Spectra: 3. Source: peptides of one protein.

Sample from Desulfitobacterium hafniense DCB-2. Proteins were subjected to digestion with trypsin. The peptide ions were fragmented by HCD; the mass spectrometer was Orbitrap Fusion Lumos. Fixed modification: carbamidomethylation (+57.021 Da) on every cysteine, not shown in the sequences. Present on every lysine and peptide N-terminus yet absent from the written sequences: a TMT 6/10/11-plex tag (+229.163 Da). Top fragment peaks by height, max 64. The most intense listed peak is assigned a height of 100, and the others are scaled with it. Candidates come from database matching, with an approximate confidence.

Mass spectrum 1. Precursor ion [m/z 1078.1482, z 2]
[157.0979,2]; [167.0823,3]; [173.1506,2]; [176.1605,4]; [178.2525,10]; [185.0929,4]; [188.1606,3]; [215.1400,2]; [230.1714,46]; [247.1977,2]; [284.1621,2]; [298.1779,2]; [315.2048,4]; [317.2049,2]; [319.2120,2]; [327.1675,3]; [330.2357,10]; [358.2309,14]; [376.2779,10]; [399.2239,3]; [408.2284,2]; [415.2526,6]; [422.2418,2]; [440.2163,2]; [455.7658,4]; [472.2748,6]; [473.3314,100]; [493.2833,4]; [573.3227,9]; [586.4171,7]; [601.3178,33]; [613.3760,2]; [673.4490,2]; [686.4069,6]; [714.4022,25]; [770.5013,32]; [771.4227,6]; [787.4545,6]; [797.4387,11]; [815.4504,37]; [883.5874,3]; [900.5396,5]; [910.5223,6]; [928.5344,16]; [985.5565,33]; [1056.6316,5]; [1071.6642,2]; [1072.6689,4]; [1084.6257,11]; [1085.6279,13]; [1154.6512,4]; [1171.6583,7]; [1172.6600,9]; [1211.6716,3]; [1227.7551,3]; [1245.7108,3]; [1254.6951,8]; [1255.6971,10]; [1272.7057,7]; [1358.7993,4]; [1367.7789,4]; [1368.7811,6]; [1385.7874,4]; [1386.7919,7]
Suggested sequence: QGGELTIGVSTLPSLPK, probability 0.99
Peak labels: y2 (473.3314) | intact tag (230.1714) | b6 (815.4504) | b4 (601.3178) | b8 (985.5565) | y5 (770.5013) | b5 (714.4022) | b7 (928.5344) | b1 (358.2309) | b9 13C (1085.6279) | b9 (1084.6257) | b6-H2O (797.4387) | y1 (376.2779) | b11-H2O 13C (1255.6971) | a1 (330.2357) | b10 13C (1172.6600) | a4 (573.3227) | b11-H2O (1254.6951) | b10 (1171.6583) | y3 (586.4171) | b11 (1272.7057) | b7-H2O (910.5223) | a6 (787.4545) | b3 (472.2748) | a5 (686.4069) | b12-H2O 13C (1368.7811) | b2 (415.2526) | a7 (900.5396) | a9 (1056.6316) | b12 (1385.7874) | PS internal (185.0929) | b12-H2O (1367.7789) | y6 (883.5874) | y10 (1227.7551) | PS-H2O internal (167.0823) | STLP internal (399.2239) | GV internal (157.0979) | y4 (673.4490) | LT internal (215.1400) | LPS internal (298.1779) | y8 (1071.6642)

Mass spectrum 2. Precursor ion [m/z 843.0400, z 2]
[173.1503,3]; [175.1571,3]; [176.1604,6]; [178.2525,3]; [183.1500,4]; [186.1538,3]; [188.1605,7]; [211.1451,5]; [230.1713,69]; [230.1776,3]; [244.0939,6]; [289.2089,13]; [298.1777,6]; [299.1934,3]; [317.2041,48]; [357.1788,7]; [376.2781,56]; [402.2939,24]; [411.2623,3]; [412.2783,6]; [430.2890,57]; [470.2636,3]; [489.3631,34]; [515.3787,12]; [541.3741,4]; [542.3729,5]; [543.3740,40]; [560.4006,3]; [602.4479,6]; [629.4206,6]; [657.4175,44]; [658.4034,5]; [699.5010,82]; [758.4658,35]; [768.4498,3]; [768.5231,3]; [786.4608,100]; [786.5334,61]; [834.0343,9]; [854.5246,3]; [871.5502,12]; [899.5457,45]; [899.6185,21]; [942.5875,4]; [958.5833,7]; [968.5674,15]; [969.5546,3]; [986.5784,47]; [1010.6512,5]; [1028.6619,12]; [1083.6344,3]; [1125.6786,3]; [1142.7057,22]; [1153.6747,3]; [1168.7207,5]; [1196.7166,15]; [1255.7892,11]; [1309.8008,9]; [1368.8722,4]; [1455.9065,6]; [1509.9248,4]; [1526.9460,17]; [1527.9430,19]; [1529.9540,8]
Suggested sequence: SLLNEISPLLK, probability 0.99
Peak labels: b5 (786.4608) | y4 (699.5010) | intact tag (230.1713) | y5 (786.5334) | b2 (430.2890) | y1 (376.2781) | b1 (317.2041) | b7 (986.5784) | b6 (899.5457) | b4 (657.4175) | b3 (543.3740) | a5 (758.4658) | y2 (489.3631) | a2 (402.2939) | y8 (1142.7057) | y6 (899.6185) | b7-H2O (968.5674) | b9 (1196.7166) | a1 (289.2089) | a3 (515.3787) | a6 (871.5502) | y7 (1028.6619) | y9 (1255.7892) | b10 (1309.8008) | prec-H2O++ (834.0343) | LNE internal (357.1788) | a7 (958.5833) | a4 (629.4206) | y3 (602.4479) | b2-H2O (412.2783) | ISP internal (298.1777) | NE internal (244.0939) | a9 (1168.7207) | PL internal (211.1451) | y7-H2O (1010.6512) | y10 (1368.8722) | PL-CO internal (183.1500) | b7-NH3 (969.5546) | y8-NH3 (1125.6786) | LLNE internal (470.2636) | y5-H2O (768.5231) | b8 (1083.6344) | b5-H2O (768.4498) | ISPL internal (411.2623)

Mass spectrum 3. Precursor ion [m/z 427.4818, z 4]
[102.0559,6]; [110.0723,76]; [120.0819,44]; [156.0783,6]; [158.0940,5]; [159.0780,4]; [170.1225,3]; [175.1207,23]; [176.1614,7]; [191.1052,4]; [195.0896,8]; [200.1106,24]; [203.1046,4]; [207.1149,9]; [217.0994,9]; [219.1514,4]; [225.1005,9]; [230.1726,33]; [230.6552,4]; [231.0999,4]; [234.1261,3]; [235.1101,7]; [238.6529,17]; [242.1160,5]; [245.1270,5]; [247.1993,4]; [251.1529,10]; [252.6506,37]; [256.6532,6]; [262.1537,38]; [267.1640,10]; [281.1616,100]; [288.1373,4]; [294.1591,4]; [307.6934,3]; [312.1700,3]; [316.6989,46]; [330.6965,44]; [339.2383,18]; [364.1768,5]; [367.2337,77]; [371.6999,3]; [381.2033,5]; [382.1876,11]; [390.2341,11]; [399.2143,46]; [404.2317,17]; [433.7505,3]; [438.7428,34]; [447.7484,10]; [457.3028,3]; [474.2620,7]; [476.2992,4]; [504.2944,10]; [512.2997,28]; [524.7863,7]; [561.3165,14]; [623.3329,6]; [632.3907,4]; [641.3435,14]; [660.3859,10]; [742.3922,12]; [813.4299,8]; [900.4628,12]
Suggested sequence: HHGVFSATELHSR, probability 0.99
Peak labels: b3++ (281.1616) | b1 (367.2337) | immonium H (110.0723) | y3 (399.2143) | b4++ (330.6965) | immonium F (120.0819) | y2 (262.1537) | b2++ (252.6506) | b6-H2O++ (438.7428) | intact tag (230.1726) | y4 (512.2997) | y3++ (200.1106) | y1 (175.1207) | a1 (339.2383) | b5++ (404.2317) | y5 (641.3435) | b3 (561.3165) | y6 (742.3922) | y8 (900.4628) | y3-NH3 (382.1876) | b2 (504.2944) | b4 (660.3859) | LH internal (251.1529) | b6++ (447.7484) | FS-CO internal (207.1149) | FS-H2O internal (217.0994) | HS internal (225.1005) | y7 (813.4299) | HG internal (195.0896) | b7-H2O++ (474.2620) | FS internal (235.1101) | b8-H2O++ (524.7863) | immonium E (102.0559) | y4++ (256.6532) | y5-H2O (623.3329) | y3-H2O (381.2033) | y2-NH3 (245.1270) | y1-NH3 (158.0940) | TE internal (231.0999) | a4 (632.3907) | TE-CO internal (203.1046) | y3-H2O++ (191.1052) | HGV internal (294.1591) | a2 (476.2992) | SA internal (159.0780) | y6++ (371.6999) | y5-H2O++ (312.1700)

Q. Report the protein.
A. Glutamine synthetase catalytic region (Dhaf_1327, B8G265).

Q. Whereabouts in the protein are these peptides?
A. QGGELTIGVSTLPSLPK (412-428), HHGVFSATELHSR (547-559), SLLNEISPLLK (618-628).

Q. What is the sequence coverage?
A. Covered residues: 41/697 (6%).